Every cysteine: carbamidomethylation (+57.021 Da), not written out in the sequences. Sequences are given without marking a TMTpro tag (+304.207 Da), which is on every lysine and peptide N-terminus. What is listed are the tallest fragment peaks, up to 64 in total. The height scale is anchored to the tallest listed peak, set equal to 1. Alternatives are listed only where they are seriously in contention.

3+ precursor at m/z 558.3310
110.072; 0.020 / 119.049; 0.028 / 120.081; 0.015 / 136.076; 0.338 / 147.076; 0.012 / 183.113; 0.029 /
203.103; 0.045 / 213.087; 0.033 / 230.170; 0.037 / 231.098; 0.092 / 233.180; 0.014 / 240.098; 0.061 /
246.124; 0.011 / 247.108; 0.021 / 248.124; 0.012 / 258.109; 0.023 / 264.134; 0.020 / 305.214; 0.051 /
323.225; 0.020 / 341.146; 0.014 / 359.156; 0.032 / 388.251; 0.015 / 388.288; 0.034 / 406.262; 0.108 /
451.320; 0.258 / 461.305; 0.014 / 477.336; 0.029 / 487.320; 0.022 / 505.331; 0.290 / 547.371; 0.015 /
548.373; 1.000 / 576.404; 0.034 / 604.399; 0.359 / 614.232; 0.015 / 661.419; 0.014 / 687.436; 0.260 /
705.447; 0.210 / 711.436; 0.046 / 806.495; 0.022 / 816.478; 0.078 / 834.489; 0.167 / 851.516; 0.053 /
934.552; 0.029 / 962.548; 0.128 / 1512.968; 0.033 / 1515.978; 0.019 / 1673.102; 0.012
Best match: TVVTEQYPK
Confidence: 99%
Alternative assignments: none
Precursor error: +1.1 ppm
Matched intensity: 89%
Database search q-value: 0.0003
Fragment assignments:
110.072; 0.020 <none> / 119.049; 0.028 <none> / 120.081; 0.015 <none> / 136.076; 0.338 <Y immonium> / 147.076; 0.012 <none> / 183.113; 0.029 <none> /
203.103; 0.045 <internal TE-28> / 213.087; 0.033 <internal TE-18> / 230.170; 0.037 <none> / 231.098; 0.092 <internal TE> / 233.180; 0.014 <none> / 240.098; 0.061 <internal EQ-18> /
246.124; 0.011 <none> / 247.108; 0.021 <none> / 248.124; 0.012 <none> / 258.109; 0.023 <internal EQ> / 264.134; 0.020 <none> / 305.214; 0.051 <tag ion> /
323.225; 0.020 <none> / 341.146; 0.014 <internal TEQ-18> / 359.156; 0.032 <internal TEQ> / 388.251; 0.015 <none> / 388.288; 0.034 <none> / 406.262; 0.108 <b1> /
451.320; 0.258 <y1> / 461.305; 0.014 <none> / 477.336; 0.029 <a2> / 487.320; 0.022 <b2-18> / 505.331; 0.290 <b2> / 547.371; 0.015 <none> /
548.373; 1.000 <y2> / 576.404; 0.034 <a3> / 604.399; 0.359 <b3> / 614.232; 0.015 <none> / 661.419; 0.014 <none> / 687.436; 0.260 <b4-18> /
705.447; 0.210 <b4> / 711.436; 0.046 <y3> / 806.495; 0.022 <a5> / 816.478; 0.078 <b5-18> / 834.489; 0.167 <b5> / 851.516; 0.053 <none> /
934.552; 0.029 <a6> / 962.548; 0.128 <b6> / 1512.968; 0.033 <none> / 1515.978; 0.019 <none> / 1673.102; 0.012 <none>

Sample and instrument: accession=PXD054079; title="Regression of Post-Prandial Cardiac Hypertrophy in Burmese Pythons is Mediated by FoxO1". The biological material was derived from Python bivittatus. Experimental condition: material: heart ventricle tissue; mixed: pooled feeding timepoints (TMT multiplex). The protein sample was treated with trypsin for digestion. Measurements were performed with Q Exactive HF-X as the instrument. Where isotope peaks gave a fragment's charge, it was converted to its singly charged m/z.